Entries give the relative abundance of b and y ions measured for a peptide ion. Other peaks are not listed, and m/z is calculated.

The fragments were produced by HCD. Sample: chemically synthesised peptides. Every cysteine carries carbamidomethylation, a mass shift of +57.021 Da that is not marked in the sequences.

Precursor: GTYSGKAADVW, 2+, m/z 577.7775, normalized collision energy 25
(950.458 999) "b10"
(205.097 941) "y1"
(851.389 386) "b9"
(833.415 329) "y8"
(746.383 224) "y7"
(996.479 198) "y9"
(498.743 113) "y9(2+)"
(304.166 101) "y2"
(159.076 92) "b2"
(736.362 89) "b8"
(426.198 44) "b9(2+)"
(409.172 42) "b4"
(475.733 34) "b10(2+)"
(665.325 31) "b7"
(689.362 24) "y6"
(594.288 22) "b6"
(322.140 21) "b3"

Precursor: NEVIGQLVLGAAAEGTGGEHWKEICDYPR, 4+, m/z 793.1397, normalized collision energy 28
(244.093 999) "b2"
(1102.495 975) "y20(2+)"
(343.161 933) "b3"
(1159.037 669) "y21(2+)"
(1038.466 610) "y18(2+)"
(902.907 599) "y15(2+)"
(1002.947 595) "y17(2+)"
(967.429 440) "y16(2+)"
(435.235 433) "y3"
(1208.571 273) "y22(2+)"
(1073.984 269) "y19(2+)"
(853.478 227) "b8"
(754.409 226) "b7"
(175.119 194) "y1"
(641.325 176) "b6"
(874.396 162) "y14(2+)"
(456.245 155) "b4"
(823.873 118) "y13(2+)"
(1080.514 115) "y8"
(823.377 86) "y6"
(1266.594 85) "y9"
(710.293 84) "y5"
(1023.583 79) "b10"
(1357.653 77) "y25(2+)"
(773.027 69) "y21(3+)"
(966.562 68) "b9"
(692.646 66) "y18(3+)"
(702.330 58) "y10(2+)"

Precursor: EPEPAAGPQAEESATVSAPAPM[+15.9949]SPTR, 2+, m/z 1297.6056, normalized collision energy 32
(872.429 999) "y8"
(1030.499 600) "y10"
(704.340 590) "y6"
(227.103 410) "b2"
(1120.037 302) "y23(2+)"
(943.467 291) "y9"
(1230.615 201) "y12"
(1129.567 174) "y11"
(1388.684 171) "y14"
(595.272 154) "b6"
(373.219 153) "y3"
(460.251 136) "y4"
(1517.726 114) "y15"
(652.294 109) "b7"
(1301.652 105) "y13"
(1646.769 105) "y16"
(971.962 85) "y19(2+)"
(1999.939 85) "y20"
(1717.806 77) "y17"
(775.377 65) "y7"
(1942.917 65) "y19"
(356.145 59) "b3"
(175.119 58) "y1"
(524.235 50) "b5"
(948.442 47) "b10"
(859.407 45) "y17(2+)"
(877.405 44) "b9"
(1000.473 37) "y20(2+)"
(1077.485 35) "b11"
(1206.527 25) "b12"
(607.287 23) "y5"
(453.198 20) "b4"
(1035.992 19) "y21(2+)"
(1564.713 18) "b16"
(1233.084 16) "y25(2+)"
(1293.559 15) "b13"
(749.346 14) "b8"
(1364.596 13) "b14"
(276.167 11) "y2"
(1465.644 9) "b15"
(1071.510 9) "y22(2+)"
(1845.865 9) "y18"
(1722.782 9) "b18"
(1184.558 7) "y24(2+)"

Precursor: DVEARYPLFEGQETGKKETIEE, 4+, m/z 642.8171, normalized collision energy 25
(785.389 999) "y20(3+)"
(812.889 245) "y14(2+)"
(148.060 186) "y1"
(215.103 152) "b2"
(739.354 149) "y13(2+)"
(742.374 133) "y19(3+)"
(674.833 118) "y12(2+)"
(734.347 77) "b6"
(542.262 67) "y14(3+)"
(944.484 59) "b8"
(416.203 54) "b7(2+)"
(869.431 42) "y15(2+)"
(367.677 38) "b6(2+)"
(917.957 33) "y16(2+)"
(546.280 32) "b9(2+)"
(472.745 31) "b8(2+)"
(571.283 30) "b5"
(718.695 29) "y18(3+)"
(612.307 26) "y16(3+)"
(344.145 22) "b3"

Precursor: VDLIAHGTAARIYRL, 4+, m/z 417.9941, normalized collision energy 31
(614.849 999) "y11(2+)"
(579.331 450) "y10(2+)"
(510.801 401) "y9(2+)"
(132.102 360) "y1"
(671.391 325) "y12(2+)"
(386.556 271) "y10(3+)"
(410.235 210) "y11(3+)"
(447.930 168) "y12(3+)"
(523.967 118) "y14(3+)"
(215.103 76) "b2"
(431.767 71) "y7(2+)"
(485.625 61) "y13(3+)"
(482.290 48) "y8(2+)"
(451.266 18) "y3"
(288.203 17) "y2"
(564.350 16) "y4"
(513.291 15) "b14(3+)"

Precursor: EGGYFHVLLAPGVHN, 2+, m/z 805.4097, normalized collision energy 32
(270.120 999) "y2"
(523.262 931) "y5"
(790.352 472) "b7"
(1087.557 432) "b10"
(691.283 419) "b6"
(594.299 395) "y6"
(133.061 336) "y1"
(1016.520 279) "b9"
(903.436 273) "b8"
(820.468 268) "y8"
(919.536 194) "y9"
(739.383 149) "b14(2+)"
(1056.595 135) "y10"
(707.383 124) "y7"
(1340.700 105) "b13"
(528.801 101) "y10(2+)"
(1241.631 80) "b12"
(426.210 70) "y4"
(369.188 69) "y3"
(407.156 65) "b4"
(244.093 60) "b3"
(740.888 45) "y14(2+)"
(1203.663 43) "y11"
(602.335 38) "y11(2+)"
(554.225 32) "b5"

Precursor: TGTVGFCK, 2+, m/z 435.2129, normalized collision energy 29
(511.233 999) "y4"
(610.302 461) "y5"
(307.143 400) "y2"
(159.076 304) "b2"
(711.349 230) "y6"
(768.371 221) "y7"
(260.124 160) "b3"
(454.212 121) "y3"
(147.113 73) "y1"
(305.655 42) "y5(2+)"
(356.178 5) "y6(2+)"

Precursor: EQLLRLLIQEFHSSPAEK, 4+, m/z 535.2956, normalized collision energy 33
(627.691 999) "y16(3+)"
(147.113 870) "y1"
(636.815 786) "y11(2+)"
(589.997 710) "y15(3+)"
(618.309 690) "y6"
(755.368 622) "y7"
(552.302 553) "y14(3+)"
(444.245 376) "y4"
(580.273 366) "y10(2+)"
(378.188 341) "y7(2+)"
(531.277 285) "y5"
(451.722 258) "y8(2+)"
(258.108 168) "b2"
(1031.479 120) "y9"
(979.630 119) "b8"
(484.277 117) "b4"
(902.437 105) "y8"
(866.546 91) "b7"
(371.193 91) "b3"

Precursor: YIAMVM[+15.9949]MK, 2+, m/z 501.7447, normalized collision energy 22
(726.335 999) "y6"
(277.155 261) "b2"
(147.113 120) "y1"
(839.419 98) "y7"
(655.298 66) "y5"
(278.153 64) "y2"
(420.213 18) "y7(2+)"
(348.192 13) "b3"
(578.301 11) "b5"
(363.671 10) "y6(2+)"

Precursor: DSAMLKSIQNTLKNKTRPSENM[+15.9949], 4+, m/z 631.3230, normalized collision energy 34
(166.053 999) "y1"
(203.066 810) "b2"
(786.413 685) "b21(3+)"
(274.103 616) "b3"
(748.399 580) "b20(3+)"
(774.075 417) "y20(3+)"
(405.144 352) "b4"
(938.981 350) "y16(2+)"
(750.396 276) "y19(3+)"
(669.021 236) "y17(3+)"
(774.894 230) "y13(2+)"
(733.355 212) "b7"
(610.806 196) "y10(2+)"
(280.096 186) "y2"
(518.228 174) "b5"
(706.716 172) "y18(3+)"
(1003.028 156) "y17(2+)"
(850.372 137) "y7"
(838.923 136) "y14(2+)"
(895.465 120) "y15(2+)"
(593.224 119) "y5"
(717.872 104) "y12(2+)"
(846.439 103) "b8"
(667.348 91) "y11(2+)"
(595.298 86) "b11(2+)"
(644.023 81) "b17(3+)"
(1059.570 68) "y18(2+)"
(836.956 56) "b15(2+)"
(546.759 48) "y9(2+)"
(544.774 40) "b10(2+)"

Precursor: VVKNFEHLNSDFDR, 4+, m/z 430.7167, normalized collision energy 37
(437.214 999) "y3"
(175.119 918) "y1"
(290.146 681) "y2"
(753.316 208) "y6"
(552.241 166) "y4"
(639.273 156) "y5"
(866.400 144) "y7"
(502.233 121) "y8(2+)"
(199.144 112) "b2"
(427.730 103) "b7(2+)"
(1003.459 67) "y8"
(640.289 60) "y10(2+)"
(219.111 53) "y3(2+)"
(854.452 45) "b7"
(697.310 35) "y11(2+)"
(717.393 33) "b6"
(441.282 28) "b4"
(1132.502 24) "y9"
(541.293 22) "b9(2+)"
(390.208 8) "b10(3+)"
(761.358 7) "y12(2+)"
(221.145 7) "b4(2+)"